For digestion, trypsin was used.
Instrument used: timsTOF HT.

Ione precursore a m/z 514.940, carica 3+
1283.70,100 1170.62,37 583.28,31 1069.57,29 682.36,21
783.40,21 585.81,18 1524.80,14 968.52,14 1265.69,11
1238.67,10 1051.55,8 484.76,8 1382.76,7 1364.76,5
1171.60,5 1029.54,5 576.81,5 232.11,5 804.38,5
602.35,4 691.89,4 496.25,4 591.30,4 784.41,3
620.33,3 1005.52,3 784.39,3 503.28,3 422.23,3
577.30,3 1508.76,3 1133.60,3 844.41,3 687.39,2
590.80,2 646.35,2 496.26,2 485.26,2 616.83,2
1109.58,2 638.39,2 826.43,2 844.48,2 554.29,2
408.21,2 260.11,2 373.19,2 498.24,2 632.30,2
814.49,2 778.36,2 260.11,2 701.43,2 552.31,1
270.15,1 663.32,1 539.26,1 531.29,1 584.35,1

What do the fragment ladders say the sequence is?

The precursor ion at m/z 514.940 carries charge 3+, so its neutral mass is 1541.798 Da.

y series | from C-terminus | start H2O + H+ (19.018):
y? 496.25: +477.23 = a gap, not read here
y? 583.28: +87.03 = S
y? 682.36: +99.08 = V
y? 783.40: +101.04 = T
y? 968.52: +185.12 = K(+57.02)
y? 1069.57: +101.05 = T
y? 1170.62: +101.05 = T
y? 1283.70: +113.08 = L/I
y? 1382.76: +99.06 = V
Last y ion to whole peptide (MH+): 160.05 = C(+57.02)

b series, reading in from the N-terminus, initial value a proton (1.007):
b2 260.11: +259.10 = a gap that could be C(+57.02) + V, or M + Q
b3 373.19: +113.08 = L/I

From these steps alone: C[Carbamidomethyl]VLTTK[Carbamidomethyl]TVS[477.23]. L = Leu or Ile.

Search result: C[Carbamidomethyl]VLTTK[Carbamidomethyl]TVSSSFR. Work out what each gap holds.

- SSFR: calculated 477.234, observed 477.23
Whole peptide: calculated 1541.787 Da, measured 1541.798.

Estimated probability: 90%
Ion assignments:
496.25 → y4
583.28 → y5
682.36 → y6
783.40 → y7
968.52 → y8
484.76 → y8 2+
1069.57 → y9
1170.62 → y10
585.81 → y10 2+
1283.70 → y11
1382.76 → y12
691.89 → y12 2+
260.11 → b2
373.19 → b3
1051.55 → y9-H2O
576.81 → y10-H2O 2+
577.30 → y10-NH3 2+
1265.69 → y11-H2O
1364.76 → y12-H2O
844.41 → b7-NH3
1029.54 → b9-H2O
232.11 → a2